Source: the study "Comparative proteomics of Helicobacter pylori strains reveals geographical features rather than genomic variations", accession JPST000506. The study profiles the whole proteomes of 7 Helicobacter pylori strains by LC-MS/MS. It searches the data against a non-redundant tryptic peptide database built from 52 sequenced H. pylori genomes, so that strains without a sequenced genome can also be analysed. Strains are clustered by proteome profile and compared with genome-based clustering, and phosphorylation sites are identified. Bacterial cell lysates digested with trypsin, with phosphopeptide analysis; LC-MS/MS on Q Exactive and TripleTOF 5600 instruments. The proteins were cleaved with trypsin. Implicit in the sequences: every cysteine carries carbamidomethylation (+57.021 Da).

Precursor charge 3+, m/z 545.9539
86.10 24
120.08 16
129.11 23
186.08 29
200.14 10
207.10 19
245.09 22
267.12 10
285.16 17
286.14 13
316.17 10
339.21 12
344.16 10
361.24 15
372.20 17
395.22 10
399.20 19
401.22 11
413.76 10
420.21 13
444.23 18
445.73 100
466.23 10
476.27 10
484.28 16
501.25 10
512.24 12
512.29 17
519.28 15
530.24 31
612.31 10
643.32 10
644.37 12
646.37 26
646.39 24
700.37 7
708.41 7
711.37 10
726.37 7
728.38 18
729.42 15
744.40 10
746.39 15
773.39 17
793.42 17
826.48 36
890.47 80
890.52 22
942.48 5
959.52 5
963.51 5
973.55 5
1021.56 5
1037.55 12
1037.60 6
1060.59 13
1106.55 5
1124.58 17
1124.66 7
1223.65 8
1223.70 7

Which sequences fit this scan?
GGIGQVSFPM(+15.99)VADITK, probability 0.99

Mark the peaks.
361.24 -> y3, 476.27 -> y4, 646.37 -> y6, 793.42 -> y7, 890.47 -> y8, 445.73 -> y8++, 1037.55 -> y9, 519.28 -> y9++, 1124.58 -> y10, 1223.65 -> y11, 612.31 -> y11++, 285.16 -> b4, 512.29 -> b6, 746.39 -> b8, 129.11 -> y1-H2O, 729.42 -> y7-CH4SO, 826.48 -> y8-CH4SO, 973.55 -> y9-CH4SO, 1060.59 -> y10-CH4SO, 1106.55 -> y10-H2O, 395.22 -> b5-H2O, 728.38 -> b8-H2O, 200.14 -> a3, 484.28 -> a6, 286.14 -> int(VAD), 530.24 -> int(PM(+15.99)VAD), 643.32 -> int(PM(+15.99)VADI), 86.10 -> immonium L/I

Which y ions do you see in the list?
y3, y4, y6, y7, y8, y9, y10 and y11.

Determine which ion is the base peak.
Peak m/z 445.73 -> y8++: the last 8 residues (PMVADITK), charge 2+.

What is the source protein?
Alkyl hydroperoxide reductase C (ahpC, P56876, Helicobacter pylori), residues 92 to 107.